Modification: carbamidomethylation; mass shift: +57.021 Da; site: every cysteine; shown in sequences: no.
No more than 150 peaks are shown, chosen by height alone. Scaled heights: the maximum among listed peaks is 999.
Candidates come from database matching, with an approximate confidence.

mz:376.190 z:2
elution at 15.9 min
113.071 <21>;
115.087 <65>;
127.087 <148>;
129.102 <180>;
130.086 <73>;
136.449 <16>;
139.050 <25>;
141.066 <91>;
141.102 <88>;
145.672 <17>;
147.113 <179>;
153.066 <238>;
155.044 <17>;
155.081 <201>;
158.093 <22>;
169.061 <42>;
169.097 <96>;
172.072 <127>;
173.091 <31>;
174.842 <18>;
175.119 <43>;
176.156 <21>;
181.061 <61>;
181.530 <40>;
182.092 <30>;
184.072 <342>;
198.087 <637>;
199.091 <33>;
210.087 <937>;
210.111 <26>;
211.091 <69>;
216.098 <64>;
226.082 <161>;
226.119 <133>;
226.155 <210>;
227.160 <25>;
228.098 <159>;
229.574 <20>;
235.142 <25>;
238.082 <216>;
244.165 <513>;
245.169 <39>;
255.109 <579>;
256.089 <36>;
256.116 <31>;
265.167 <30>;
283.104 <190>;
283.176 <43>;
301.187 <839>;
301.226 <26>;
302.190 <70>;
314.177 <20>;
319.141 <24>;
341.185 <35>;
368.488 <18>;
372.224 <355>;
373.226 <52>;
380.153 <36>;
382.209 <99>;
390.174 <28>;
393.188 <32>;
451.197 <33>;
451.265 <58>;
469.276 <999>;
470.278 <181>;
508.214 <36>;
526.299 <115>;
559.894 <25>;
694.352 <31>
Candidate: GD[Dehydrated]AGPAGPK (confidence 0.90)
Monoisotopic mass: 750.3661 Da
Intensity explained: 68%
Bonds covered: 8 of 8
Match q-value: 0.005
Taxon: Mus musculus
Stretches of unproven order: none
Fragment matches: 469.276 -> y5+, 301.187 -> y3+, 198.087 -> a3+, 255.109 -> a4+, 244.165 -> y2+, 372.224 -> y4+, 226.155 -> y2-H2O+, 155.081 -> int(GP), 283.104 -> b4+, 470.278 -> y5+ isotope, 129.102 -> y1-H2O+, 147.113 -> y1+, 226.082 -> b3+, 127.087 -> int(GP-CO), 226.119 -> int(AGP), 526.299 -> y6+, 169.097 -> int(PA), 141.066 -> int(D[Dehydrated]A-CO), 141.102 -> int(PA-CO), 130.086 -> y1-NH3+, 302.190 -> y3+ isotope, 373.226 -> y4+ isotope, 283.176 -> y3-H2O+, 169.061 -> int(D[Dehydrated]A), 245.169 -> y2+ isotope, 508.214 -> b7+, 380.153 -> b5+, 199.091 -> a3+ isotope, 451.197 -> b6+, 694.352 -> y8+, 235.142 -> y5++, 227.160 -> y2-H2O+ isotope, 155.044 -> b2+

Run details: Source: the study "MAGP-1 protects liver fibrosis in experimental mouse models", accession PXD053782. Taxonomy: Mus musculus. Sample details: material: liver extracellular matrix scaffold; genotype: wild type (Mfap2+/+ littermate); treatment: carbon tetrachloride (CCl4) injection; time: 8 weeks of CCl4; extract: decellularized insoluble matrix, in-solution digest. Proteolysis: trypsin. Acquisition: HCD on LTQ Orbitrap Elite.